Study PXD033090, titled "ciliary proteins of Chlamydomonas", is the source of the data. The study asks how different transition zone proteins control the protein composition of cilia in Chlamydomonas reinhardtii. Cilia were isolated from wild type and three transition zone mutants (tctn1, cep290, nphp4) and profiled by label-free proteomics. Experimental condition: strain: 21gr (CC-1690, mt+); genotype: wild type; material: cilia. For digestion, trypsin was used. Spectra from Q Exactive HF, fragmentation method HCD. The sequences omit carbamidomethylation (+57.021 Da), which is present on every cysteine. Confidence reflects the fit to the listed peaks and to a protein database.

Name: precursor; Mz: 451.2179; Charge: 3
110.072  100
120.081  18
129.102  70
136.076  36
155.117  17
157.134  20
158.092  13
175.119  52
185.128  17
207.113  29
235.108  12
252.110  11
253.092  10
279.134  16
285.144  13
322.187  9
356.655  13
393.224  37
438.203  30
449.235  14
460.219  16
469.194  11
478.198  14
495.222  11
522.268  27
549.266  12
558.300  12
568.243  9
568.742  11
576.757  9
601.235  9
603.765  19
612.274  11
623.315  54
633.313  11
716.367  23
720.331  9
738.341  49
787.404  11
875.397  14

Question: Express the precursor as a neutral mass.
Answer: 1350.632 Da, i.e. (m/z − 1.00728) × 3.

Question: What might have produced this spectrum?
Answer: KAYNHDTEAFR
ID confidence: almost certain, 99%

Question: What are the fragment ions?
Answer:
m/z 110.072: Imm-H
m/z 120.081: Imm-F
m/z 136.076: Imm-Y
m/z 158.092: y1-NH3
m/z 175.119: y1
m/z 207.113: int AY-CO
m/z 235.108: int AY
m/z 252.110: int NH
m/z 253.092: int HD
m/z 322.187: y2
m/z 356.655: b6-NH3 2+
m/z 393.224: y3
m/z 438.203: y7 2+
m/z 460.219: b4-NH3
m/z 495.222: y8 2+
m/z 522.268: y4
m/z 568.243: y9-NH3 2+
m/z 568.742: y9-NH3 2+ isotope
m/z 576.757: y9 2+
m/z 603.765: y10-NH3 2+
m/z 612.274: y10 2+
m/z 623.315: y5
m/z 720.331: y6-H2O
m/z 738.341: y6
m/z 875.397: y7

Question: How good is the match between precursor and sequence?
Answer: The expected m/z is 451.2178, making the error +0.2 ppm.

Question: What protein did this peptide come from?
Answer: Flagellar protofilament ribbon protein (RIB43a, Q9M6B0), residues 78 to 88 (not unique: other genes encoding it, 1).